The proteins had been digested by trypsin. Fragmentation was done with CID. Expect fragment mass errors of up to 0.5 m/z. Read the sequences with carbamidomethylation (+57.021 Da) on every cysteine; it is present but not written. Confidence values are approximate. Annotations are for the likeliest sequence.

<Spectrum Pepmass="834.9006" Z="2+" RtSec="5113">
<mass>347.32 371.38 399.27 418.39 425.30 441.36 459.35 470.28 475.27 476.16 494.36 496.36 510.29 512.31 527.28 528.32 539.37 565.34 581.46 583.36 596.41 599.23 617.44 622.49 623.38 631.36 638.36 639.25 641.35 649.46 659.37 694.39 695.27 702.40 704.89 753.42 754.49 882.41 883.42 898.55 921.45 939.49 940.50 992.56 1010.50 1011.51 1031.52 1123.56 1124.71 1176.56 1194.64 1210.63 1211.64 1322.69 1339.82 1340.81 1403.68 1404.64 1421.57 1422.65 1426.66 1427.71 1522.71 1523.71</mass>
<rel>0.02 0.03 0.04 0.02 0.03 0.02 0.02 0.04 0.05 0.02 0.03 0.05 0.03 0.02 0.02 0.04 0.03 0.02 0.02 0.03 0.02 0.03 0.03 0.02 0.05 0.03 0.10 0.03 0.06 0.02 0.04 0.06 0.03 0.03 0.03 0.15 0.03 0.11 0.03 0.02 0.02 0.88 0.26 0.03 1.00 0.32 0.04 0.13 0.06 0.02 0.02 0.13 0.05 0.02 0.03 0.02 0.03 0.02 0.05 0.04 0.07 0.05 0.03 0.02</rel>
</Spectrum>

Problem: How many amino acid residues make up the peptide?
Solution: It has 16 residues.

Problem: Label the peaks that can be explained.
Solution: 347.32 y3 +VTK, 475.27 y5 +GA, 638.36 y6 +Y, 753.42 y7 +D, 882.41 y8 +E, 939.49 y9 +G, 470.28 y9²⁺, 1010.50 y10 +A, 1123.56 y11 +I, 1210.63 y12 +S, 1426.66 y14 +SE, 659.37 b6, 1031.52 b10, 1421.57 b14, 1522.71 b15 +T, 921.45 y9-H2O, 992.56 y10-H2O, 704.89 y14-H2O²⁺, 528.32 b5-H2O, 641.35 b6-H2O, 1176.56 b11-H2O, 1403.68 b14-H2O, 631.36 a6, 702.40 a7, 639.25 y6+i, 754.49 y7+i, 883.42 y8+i, 940.50 y9+i, 1011.51 y10+i, 1124.71 y11+i, 1211.64 y12+i, 1422.65 b14+i, 1427.71 y14+i, 1523.71 b15+i

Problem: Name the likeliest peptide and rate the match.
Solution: LESESIAGEDYGAVTK, probability 99%

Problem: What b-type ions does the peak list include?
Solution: b6, b10, b14 and b15.

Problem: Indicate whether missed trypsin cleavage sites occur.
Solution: No missed cleavages.